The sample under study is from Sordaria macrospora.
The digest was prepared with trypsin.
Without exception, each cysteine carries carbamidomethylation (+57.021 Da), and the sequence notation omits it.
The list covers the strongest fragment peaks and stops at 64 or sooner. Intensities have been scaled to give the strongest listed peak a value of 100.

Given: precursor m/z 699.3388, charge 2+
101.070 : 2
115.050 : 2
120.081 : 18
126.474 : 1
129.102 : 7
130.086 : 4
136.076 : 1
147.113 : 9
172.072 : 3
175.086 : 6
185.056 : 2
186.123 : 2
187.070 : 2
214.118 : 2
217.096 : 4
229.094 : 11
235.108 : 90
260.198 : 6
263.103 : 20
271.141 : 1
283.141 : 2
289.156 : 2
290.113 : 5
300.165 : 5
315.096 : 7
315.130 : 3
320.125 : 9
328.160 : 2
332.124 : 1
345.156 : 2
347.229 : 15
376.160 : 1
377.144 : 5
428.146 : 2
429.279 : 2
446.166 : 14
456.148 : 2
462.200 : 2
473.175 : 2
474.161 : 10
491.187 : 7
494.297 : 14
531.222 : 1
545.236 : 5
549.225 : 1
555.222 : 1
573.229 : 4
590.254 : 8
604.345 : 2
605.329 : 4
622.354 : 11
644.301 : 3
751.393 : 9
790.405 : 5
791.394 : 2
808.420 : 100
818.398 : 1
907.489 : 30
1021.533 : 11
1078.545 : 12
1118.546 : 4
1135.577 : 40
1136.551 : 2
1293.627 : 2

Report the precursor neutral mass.
The value is 1396.663 Da, the product of (m/z − 1.00728) and 2.

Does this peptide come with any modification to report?
No reportable modification.

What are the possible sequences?
DFGGNVGEQFSLK
Match probability: 0.99

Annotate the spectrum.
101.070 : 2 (imm(Q))
115.050 : 2 (int(GG))
120.081 : 18 (imm(F))
126.474 : 1 (unknown)
129.102 : 7 (y1-H2O)
130.086 : 4 (y1-NH3)
136.076 : 1 (unknown)
147.113 : 9 (y1)
172.072 : 3 (int(GN))
175.086 : 6 (unknown)
185.056 : 2 (unknown)
186.123 : 2 (int(NV-CO))
187.070 : 2 (int(GE))
214.118 : 2 (int(NV))
217.096 : 4 (unknown)
229.094 : 11 (int(GGN))
235.108 : 90 (a2)
260.198 : 6 (y2)
263.103 : 20 (b2)
271.141 : 1 (int(GNV))
283.141 : 2 (unknown)
289.156 : 2 (unknown)
290.113 : 5 (unknown)
300.165 : 5 (unknown)
315.096 : 7 (unknown)
315.130 : 3 (int(GEQ))
320.125 : 9 (b3)
328.160 : 2 (int(GGNV))
332.124 : 1 (unknown)
345.156 : 2 (unknown)
347.229 : 15 (y3)
376.160 : 1 (int(FGGN))
377.144 : 5 (b4)
428.146 : 2 (unknown)
429.279 : 2 (unknown)
446.166 : 14 (unknown)
456.148 : 2 (unknown)
462.200 : 2 (int(GEQF))
473.175 : 2 (b5-H2O)
474.161 : 10 (b5-NH3)
491.187 : 7 (b5)
494.297 : 14 (y4)
531.222 : 1 (unknown)
545.236 : 5 (unknown)
549.225 : 1 (unknown)
555.222 : 1 (unknown)
573.229 : 4 (b6-NH3)
590.254 : 8 (b6)
604.345 : 2 (y5-H2O)
605.329 : 4 (y5-NH3)
622.354 : 11 (y5)
644.301 : 3 (unknown)
751.393 : 9 (y6)
790.405 : 5 (y7-H2O)
791.394 : 2 (y7-NH3)
808.420 : 100 (y7)
818.398 : 1 (unknown)
907.489 : 30 (y8)
1021.533 : 11 (y9)
1078.545 : 12 (y10)
1118.546 : 4 (y11-NH3)
1135.577 : 40 (y11)
1136.551 : 2 (unknown)
1293.627 : 2 (unknown)

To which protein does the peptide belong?
Catalase (SMACR_06468, A0A8S8ZN54), residues 58 to 70.

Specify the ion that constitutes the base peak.
For m/z 808.420, the assignment is y7: the last 7 residues (GEQFSLK), charge 1+.